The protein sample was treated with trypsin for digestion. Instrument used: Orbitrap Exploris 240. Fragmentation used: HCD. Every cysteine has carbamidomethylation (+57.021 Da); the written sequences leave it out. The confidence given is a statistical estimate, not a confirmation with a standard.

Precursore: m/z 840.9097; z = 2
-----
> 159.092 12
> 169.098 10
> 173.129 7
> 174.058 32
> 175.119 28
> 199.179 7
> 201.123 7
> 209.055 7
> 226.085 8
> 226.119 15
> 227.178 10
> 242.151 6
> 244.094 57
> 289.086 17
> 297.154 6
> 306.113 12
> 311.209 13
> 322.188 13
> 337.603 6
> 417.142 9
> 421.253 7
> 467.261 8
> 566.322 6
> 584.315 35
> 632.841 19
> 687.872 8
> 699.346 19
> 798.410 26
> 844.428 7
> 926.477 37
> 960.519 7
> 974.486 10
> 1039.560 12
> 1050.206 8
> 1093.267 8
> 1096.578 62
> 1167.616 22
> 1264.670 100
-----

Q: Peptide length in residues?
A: Peptide length = 14 residues.

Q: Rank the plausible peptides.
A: (ac)-MDQPAGLQVDYVFR
Probability: 99%

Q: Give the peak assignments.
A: [(169.10, "int. PA"), (174.06, "b1"), (175.12, "y1"), (226.12, "int. QP"), (242.15, "int. LQ"), (244.09, "int. DQ"), (289.09, "b2"), (297.15, "int. QPA"), (322.19, "y2"), (417.14, "b3"), (421.25, "y3"), (467.26, "int. PAGLQ"), (584.32, "y4"), (632.84, "y11++"), (699.35, "y5"), (798.41, "y6"), (926.48, "y7"), (1039.56, "y8"), (1096.58, "y9"), (1167.62, "y10"), (1264.67, "y11")]

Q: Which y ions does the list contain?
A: y1, y2, y3, y4, y5, y6, y7, y8, y9, y10 and y11.

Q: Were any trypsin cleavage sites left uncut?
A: Count: 0.

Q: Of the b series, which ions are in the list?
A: b1, b2 and b3.